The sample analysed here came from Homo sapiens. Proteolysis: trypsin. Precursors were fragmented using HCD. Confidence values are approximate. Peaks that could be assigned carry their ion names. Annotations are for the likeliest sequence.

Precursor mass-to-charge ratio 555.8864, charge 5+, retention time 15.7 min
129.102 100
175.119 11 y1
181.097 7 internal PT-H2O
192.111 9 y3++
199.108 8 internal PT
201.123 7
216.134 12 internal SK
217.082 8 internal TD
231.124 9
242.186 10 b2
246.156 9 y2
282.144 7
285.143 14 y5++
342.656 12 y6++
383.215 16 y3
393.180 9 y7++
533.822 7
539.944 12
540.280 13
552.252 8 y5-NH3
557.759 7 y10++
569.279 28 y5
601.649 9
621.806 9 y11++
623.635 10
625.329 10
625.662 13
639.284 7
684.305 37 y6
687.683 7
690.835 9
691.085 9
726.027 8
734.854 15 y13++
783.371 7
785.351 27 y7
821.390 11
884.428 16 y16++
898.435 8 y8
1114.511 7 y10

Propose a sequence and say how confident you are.
LKHSQAQSKPTTPEKTDLTN(+0.98)GEHAR [98%]